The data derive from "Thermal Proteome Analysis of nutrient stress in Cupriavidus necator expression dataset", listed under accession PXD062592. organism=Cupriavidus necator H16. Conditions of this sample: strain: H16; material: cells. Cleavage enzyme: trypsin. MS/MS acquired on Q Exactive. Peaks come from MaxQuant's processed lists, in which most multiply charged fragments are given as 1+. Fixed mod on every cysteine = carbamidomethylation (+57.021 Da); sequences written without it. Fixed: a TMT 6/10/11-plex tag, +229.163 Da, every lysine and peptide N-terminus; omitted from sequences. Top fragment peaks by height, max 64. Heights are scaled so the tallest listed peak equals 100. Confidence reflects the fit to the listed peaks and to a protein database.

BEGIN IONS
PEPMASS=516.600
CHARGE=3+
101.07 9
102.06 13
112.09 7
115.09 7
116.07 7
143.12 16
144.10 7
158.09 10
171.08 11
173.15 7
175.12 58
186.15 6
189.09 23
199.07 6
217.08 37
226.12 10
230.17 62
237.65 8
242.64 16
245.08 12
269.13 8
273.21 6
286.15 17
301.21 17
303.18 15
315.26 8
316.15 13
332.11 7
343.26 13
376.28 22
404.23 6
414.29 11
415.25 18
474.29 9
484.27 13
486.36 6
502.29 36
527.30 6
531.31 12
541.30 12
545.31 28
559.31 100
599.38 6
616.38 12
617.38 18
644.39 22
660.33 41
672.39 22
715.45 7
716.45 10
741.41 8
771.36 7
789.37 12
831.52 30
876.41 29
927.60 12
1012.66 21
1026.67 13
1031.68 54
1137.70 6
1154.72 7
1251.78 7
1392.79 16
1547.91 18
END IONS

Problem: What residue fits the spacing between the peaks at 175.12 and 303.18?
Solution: Gap 128.06: glutamine (Q), residue mass 128.06.

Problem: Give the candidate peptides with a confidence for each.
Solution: ANSGLSEDEIQR
Assignment confidence: 99%
Also possible: none found

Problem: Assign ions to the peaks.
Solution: 175.12 (y1) | 303.18 (y2) | 545.31 (y4) | 660.33 (y5) | 789.37 (y6) | 876.41 (y7) | 301.21 (b1) | 415.25 (b2) | 502.29 (b3) | 559.31 (b4) | 672.39 (b5) | 158.09 (y1-NH3) | 286.15 (y2-NH3) | 527.30 (y4-H2O) | 771.36 (y6-H2O) | 484.27 (b3-H2O) | 541.30 (b4-H2O) | 741.41 (b6-H2O) | 273.21 (a1) | 474.29 (a3) | 531.31 (a4) | 644.39 (a5) | 189.09 (int SE-CO) | 199.07 (int SE-H2O) | 217.08 (int SE) | 245.08 (int ED) | 332.11 (int SED) | 101.07 (imm. Q) | 102.06 (imm. E) | 112.09 (imm. R-NH3) | 230.17 (tag ion)

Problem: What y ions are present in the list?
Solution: y1, y2, y4, y5, y6 and y7.

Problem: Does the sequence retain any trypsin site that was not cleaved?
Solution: Missed sites: 0.